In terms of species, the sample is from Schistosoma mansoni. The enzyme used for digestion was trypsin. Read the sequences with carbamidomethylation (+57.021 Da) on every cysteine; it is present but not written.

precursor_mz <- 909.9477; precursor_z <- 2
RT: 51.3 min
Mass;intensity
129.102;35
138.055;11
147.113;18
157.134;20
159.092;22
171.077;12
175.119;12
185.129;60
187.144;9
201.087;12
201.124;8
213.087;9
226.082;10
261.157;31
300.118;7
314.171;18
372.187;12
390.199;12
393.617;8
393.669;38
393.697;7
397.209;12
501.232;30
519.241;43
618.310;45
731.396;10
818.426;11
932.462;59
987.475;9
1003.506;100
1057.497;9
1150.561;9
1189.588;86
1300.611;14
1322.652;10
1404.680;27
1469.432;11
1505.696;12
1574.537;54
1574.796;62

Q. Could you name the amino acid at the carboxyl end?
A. K (lysine).

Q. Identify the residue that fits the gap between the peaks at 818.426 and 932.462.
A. The step is 114.036; asparagine (N) has residue mass 114.043 and matches it.

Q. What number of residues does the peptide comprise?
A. A total of 16 residues.

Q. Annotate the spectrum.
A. {"147.11": "y(1)", "261.16": "y(2)", "390.20": "y(3)", "519.24": "y(4)", "618.31": "y(5)", "731.40": "y(6)", "818.43": "y(7)", "932.46": "y(8)", "1003.51": "y(9)", "1189.59": "y(10)", "1404.68": "y(12)", "185.13": "b(2)", "314.17": "b(3)", "129.10": "y(1)-H2O", "372.19": "y(3)-H2O", "501.23": "y(4)-H2O", "1300.61": "y(11)-NH3", "397.21": "b(4)-H2O", "157.13": "a(2)", "201.09": "int AE", "201.12": "int SL", "159.09": "Imm-W"}

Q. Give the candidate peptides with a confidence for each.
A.
1) LAETSQWANSLVEENK	0.99